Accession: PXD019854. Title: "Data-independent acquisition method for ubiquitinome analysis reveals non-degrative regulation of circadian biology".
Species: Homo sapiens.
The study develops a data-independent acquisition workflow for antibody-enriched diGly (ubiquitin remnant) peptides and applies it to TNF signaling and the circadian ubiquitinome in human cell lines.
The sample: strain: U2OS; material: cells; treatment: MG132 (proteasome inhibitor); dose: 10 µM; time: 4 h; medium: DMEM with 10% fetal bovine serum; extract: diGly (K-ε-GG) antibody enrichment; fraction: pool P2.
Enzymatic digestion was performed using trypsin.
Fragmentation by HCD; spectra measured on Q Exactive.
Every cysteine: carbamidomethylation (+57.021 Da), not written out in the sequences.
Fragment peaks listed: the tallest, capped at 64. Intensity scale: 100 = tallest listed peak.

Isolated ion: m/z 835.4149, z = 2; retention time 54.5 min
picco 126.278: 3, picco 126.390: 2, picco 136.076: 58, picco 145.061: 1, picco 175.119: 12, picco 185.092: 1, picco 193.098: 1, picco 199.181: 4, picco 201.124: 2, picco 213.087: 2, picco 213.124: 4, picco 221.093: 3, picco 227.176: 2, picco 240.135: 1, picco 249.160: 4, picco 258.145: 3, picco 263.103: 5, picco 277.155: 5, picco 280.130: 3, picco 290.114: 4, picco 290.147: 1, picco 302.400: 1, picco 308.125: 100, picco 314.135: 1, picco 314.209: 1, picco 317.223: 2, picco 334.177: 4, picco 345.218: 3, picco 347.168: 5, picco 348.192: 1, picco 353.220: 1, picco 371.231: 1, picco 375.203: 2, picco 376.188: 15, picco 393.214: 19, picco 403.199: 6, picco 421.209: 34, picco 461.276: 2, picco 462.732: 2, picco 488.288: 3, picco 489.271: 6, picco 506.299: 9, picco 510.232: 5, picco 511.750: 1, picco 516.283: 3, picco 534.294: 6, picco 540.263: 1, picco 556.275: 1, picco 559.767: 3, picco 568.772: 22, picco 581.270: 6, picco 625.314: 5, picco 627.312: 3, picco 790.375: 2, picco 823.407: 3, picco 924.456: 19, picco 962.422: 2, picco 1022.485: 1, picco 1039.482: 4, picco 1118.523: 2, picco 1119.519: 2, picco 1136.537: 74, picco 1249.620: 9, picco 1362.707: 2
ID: SGYLLPDTK(+114.04)AYGDR
Probability correct: 99%
Runners-up: n/a
PTMs: a diglycine remnant of ubiquitin on K9
Calculated mass: 1668.8107 Da
Mass error: +2.7 ppm
Matched intensity: 87%
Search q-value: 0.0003
Taxon: Homo sapiens
Residues whose order the peaks leave open: S1-G2
What each peak is: 136.076 -> imm. Y | 145.061 -> b2 | 175.119 -> y1 | 185.092 -> int. PD-CO | 193.098 -> int. GY-CO | 199.181 -> int. LL-CO | 213.087 -> int. PD | 221.093 -> int. GY | 227.176 -> int. LL | 249.160 -> int. YL-CO | 277.155 -> int. YL | 280.130 -> a3 | 290.114 -> b3-H2O | 290.147 -> y2 | 308.125 -> b3 | 314.135 -> int. PDT | 334.177 -> int. GYL | 347.168 -> y3 | 393.214 -> a4 | 403.199 -> b4-H2O | 421.209 -> b4 | 462.732 -> y7++ | 506.299 -> a5 | 510.232 -> y4 | 516.283 -> b5-H2O | 534.294 -> b5 | 556.275 -> int. PDTK(+114.04) | 559.767 -> y9-H2O++ | 568.772 -> y9++ | 581.270 -> y5 | 625.314 -> y10++ | 627.312 -> int. PDTK(+114.04)A | 790.375 -> int. PDTK(+114.04)AY | 823.407 -> y6 | 924.456 -> y7 | 1039.482 -> y8 | 1118.523 -> y9-H2O | 1119.519 -> y9-NH3 | 1136.537 -> y9 | 1249.620 -> y10 | 1362.707 -> y11